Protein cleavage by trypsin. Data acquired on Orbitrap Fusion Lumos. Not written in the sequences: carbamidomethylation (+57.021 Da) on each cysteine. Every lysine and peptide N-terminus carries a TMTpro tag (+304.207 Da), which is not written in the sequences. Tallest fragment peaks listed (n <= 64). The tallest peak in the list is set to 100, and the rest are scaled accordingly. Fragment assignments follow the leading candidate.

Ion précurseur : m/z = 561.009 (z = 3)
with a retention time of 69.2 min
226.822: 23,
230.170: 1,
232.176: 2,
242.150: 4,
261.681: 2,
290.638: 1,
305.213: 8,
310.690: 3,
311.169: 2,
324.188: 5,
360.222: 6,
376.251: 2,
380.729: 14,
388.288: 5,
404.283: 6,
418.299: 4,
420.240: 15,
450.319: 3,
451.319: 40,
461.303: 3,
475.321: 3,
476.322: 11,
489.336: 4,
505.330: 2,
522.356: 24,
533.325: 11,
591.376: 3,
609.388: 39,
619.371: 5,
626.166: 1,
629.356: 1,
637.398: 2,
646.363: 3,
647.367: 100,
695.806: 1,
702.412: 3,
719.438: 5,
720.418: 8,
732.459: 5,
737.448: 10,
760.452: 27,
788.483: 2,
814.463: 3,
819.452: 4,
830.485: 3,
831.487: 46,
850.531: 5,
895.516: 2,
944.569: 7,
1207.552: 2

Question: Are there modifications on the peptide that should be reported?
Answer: No, none.

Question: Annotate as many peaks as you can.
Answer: 451.319 is y1+ +K, 522.356 is y2+ +A, 261.681 is y2++, 609.388 is y3+ +S, 737.448 is y4+ +Q, 850.531 is y5+ +L, 420.240 is b1+ +D, 533.325 is b2+ +L, 647.367 is b3+ +N, 760.452 is b4+ +L, 831.487 is b5+ +A, 944.569 is b6+ +L, 591.376 is y3-H2O+, 719.438 is y4-H2O+, 720.418 is y4-NH3+, 360.222 is y4-H2O++, 629.356 is b3-H2O+, 814.463 is b5-NH3+, 505.330 is a2+, 619.371 is a3+, 732.459 is a4+, 242.150 is internal LQ, 305.213 is whole tag

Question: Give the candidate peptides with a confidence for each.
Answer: {"DLNLALQSAK": "99%"}

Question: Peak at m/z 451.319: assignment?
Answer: Identity of m/z 451.319: y1+ - the last residue (K), charge 1+.

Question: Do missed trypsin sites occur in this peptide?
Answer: Count: 0.

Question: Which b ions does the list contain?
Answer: b1, b2, b3, b4, b5 and b6.

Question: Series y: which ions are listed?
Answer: y1, y2, y3, y4 and y5.